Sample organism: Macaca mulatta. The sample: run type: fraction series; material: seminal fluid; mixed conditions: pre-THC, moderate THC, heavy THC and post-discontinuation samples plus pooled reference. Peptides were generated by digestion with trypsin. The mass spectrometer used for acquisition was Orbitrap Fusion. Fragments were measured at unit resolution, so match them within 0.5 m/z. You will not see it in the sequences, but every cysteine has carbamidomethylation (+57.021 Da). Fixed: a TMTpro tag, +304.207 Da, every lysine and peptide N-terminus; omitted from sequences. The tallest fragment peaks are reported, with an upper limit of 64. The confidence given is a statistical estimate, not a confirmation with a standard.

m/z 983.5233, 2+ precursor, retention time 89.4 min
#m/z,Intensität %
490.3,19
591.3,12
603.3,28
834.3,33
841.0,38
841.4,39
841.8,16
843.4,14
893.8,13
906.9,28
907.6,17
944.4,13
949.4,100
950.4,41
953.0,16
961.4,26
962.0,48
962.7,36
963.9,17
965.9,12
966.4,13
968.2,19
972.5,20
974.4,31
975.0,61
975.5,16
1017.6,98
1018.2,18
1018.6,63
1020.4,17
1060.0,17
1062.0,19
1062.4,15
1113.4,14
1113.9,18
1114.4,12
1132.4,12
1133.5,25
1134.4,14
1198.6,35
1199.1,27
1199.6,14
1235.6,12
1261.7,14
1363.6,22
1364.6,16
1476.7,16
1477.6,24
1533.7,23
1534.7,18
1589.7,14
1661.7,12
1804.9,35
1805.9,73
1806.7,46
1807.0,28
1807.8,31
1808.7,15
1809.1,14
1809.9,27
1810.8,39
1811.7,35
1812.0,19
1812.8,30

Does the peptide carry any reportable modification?
No, there is none to report.

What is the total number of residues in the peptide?
Residues: 16.

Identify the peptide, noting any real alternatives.
GAGTNEDALTEILTTR
Match confidence: 99%

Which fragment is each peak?
603.3  y(5)
1017.6  y(9)
1132.4  y(10)
1261.7  y(11)
1533.7  y(14)
591.3  b(4)
834.3  b(6)
949.4  b(7)
1020.4  b(8)
1133.5  b(9)
1363.6  b(11)
1589.7  b(13)
490.3  y(4) or b(3)
1476.7  y(13) or b(12)
974.4  p-18(2+)
950.4  b(7) isotope
1134.4  b(9) isotope
1364.6  b(11) isotope
1534.7  y(14) isotope